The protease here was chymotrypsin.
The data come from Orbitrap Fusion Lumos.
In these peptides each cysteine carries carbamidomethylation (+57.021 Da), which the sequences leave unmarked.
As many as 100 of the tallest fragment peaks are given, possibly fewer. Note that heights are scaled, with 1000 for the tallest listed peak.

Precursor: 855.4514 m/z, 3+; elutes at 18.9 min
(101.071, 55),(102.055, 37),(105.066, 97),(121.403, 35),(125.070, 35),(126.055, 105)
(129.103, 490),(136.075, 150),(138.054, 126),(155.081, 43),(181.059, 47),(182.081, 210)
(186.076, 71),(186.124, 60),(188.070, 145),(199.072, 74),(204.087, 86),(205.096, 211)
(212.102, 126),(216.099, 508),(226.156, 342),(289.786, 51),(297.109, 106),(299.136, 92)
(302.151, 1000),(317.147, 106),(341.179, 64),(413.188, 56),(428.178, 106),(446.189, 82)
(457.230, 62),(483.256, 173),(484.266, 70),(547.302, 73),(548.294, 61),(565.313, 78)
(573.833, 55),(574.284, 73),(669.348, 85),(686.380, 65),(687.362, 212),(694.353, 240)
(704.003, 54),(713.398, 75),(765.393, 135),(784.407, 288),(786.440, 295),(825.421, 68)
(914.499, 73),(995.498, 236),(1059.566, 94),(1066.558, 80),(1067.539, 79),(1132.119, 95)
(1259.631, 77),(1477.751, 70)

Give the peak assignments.
m/z 101.071: Imm-Q
m/z 102.055: Imm-E
m/z 186.124: int. GK
m/z 199.072: b2-NH3
m/z 205.096: y1
m/z 212.102: int. PN
m/z 216.099: b2
m/z 226.156: int. PK
m/z 299.136: b3-H2O
m/z 302.151: y2
m/z 317.147: b3
m/z 413.188: y3-H2O
m/z 428.178: b4-H2O
m/z 446.189: b4
m/z 483.256: int. PKQE
m/z 565.313: b11²⁺
m/z 574.284: b5
m/z 687.362: b6
m/z 694.353: int. PNPKQE
m/z 784.407: y6
m/z 786.440: b7
m/z 914.499: b9
m/z 995.498: y8
m/z 1132.119: b21²⁺

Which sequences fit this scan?
SQTEKLVAGKSQIQAPNPKQEPW
Confidence: 99%

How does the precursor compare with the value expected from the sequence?
The m/z calculates to 855.4538, so the error is -2.8 ppm.

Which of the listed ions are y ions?
y1, y2, y6 and y8.

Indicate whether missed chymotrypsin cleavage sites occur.
1: after L6.